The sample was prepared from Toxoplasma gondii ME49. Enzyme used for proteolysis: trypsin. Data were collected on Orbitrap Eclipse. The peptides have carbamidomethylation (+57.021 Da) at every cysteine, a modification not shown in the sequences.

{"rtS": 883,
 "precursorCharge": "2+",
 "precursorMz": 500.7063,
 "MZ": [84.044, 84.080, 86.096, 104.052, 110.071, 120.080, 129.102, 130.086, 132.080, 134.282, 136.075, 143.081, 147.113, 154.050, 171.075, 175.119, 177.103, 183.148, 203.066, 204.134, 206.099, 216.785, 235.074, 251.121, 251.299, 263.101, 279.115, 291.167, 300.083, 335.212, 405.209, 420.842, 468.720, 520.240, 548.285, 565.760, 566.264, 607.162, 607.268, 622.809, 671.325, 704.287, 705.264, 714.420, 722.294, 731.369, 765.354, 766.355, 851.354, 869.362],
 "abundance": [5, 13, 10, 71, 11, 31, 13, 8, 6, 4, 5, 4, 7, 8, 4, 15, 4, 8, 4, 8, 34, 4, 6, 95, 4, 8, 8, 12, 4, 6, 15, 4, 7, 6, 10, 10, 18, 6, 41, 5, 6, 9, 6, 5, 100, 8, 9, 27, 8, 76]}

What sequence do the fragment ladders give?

Given a precursor m/z of 500.7063 and a charge of 2+, the neutral mass equals 999.398 Da.

With water plus a proton (19.018) as the starting point, the y ladder from the C-terminus reads:
y1 147.113: +128.095 = K
y2 204.134: +57.021 = G
y3 291.167: +87.033 = S
y4 405.209: +114.042 = N
y5 520.240: +115.031 = D
y6 607.268: +87.028 = S
y7 722.294: +115.026 = D
y8 869.362: +147.068 = F
Last y ion to whole peptide (MH+): 131.04 = M

With a calculated mass of 999.397 Da, MFDSDNSGK is the matched peptide.

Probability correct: 99%
Explained peaks: K-NH3 immonium 84.080; M immonium 104.052; F immonium 120.080; y1-H2O 129.102; y1-NH3 130.086; y1 147.113; internal DS 203.066; y2 204.134; a2 251.121; internal FD 263.101; b2 279.115; y3 291.167; y4 405.209; y5 520.240; y6 607.268; y7-H2O 704.287; y7-NH3 705.264; y7 722.294; y8-H2O 851.354; y8 869.362